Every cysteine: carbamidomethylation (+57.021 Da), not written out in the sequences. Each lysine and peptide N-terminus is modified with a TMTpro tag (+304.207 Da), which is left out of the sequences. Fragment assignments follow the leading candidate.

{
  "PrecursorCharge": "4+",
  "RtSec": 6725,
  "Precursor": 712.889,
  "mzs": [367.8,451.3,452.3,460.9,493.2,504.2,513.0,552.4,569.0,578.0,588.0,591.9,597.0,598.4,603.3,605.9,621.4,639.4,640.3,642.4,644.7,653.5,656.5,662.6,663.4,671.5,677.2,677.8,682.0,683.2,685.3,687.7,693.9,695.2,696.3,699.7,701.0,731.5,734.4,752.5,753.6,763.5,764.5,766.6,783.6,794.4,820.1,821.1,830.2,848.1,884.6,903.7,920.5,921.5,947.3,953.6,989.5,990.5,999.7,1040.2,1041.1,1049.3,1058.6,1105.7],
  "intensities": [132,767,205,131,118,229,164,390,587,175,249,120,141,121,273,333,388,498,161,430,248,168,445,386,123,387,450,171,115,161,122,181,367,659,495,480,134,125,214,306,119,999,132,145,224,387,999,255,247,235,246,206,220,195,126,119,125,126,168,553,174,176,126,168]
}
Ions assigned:
451.3 y1
452.3 y1 13C
493.2 b2
552.4 y2
605.9 y8^2+
621.4 b3
639.4 y3
640.3 y3 13C
662.6 y9^2+
734.4 b4
752.5 y4
753.6 y4 13C
763.5 b11^2+
783.6 y11^2+
820.1 b12^2+
848.1 y12^2+
884.6 b13^2+
920.5 b6
989.5 b7-H2O
990.5 b7-NH3 or b15-H2O^2+
999.7 b15^2+
1040.2 b16-H2O^2+
1049.3 b16^2+ or y16-H2O^2+
1105.7 b17^2+ or y17-H2O^2+
Possible identities:
1. TSQIGESFEEILEETVISTK | 99%
Modifications: only the fixed ones | Elemental formula: C113[13C]14H208N24[15N]4O44 | Bond coverage: 14 of 19 | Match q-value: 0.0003 | Protein match: Alpha-internexin (INA, Q16352) | Position in protein: 463-482 | Precursor neutral mass: 2847.527 Da

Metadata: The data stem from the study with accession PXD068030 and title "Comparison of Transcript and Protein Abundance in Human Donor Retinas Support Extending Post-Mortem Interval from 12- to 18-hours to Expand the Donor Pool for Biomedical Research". The sample analysed here came from Homo sapiens. Sample conditions: material: retina (macular punch inferior to fovea); mixed in multiplex: post-mortem interval 12 h and 18 h, 7 donors; fraction: high pH fraction 25% acetonitrile. Digestion was done with trypsin. Fragmentation: CID; instrument: Orbitrap Eclipse. Fragment m/z values are accurate only to about 0.5.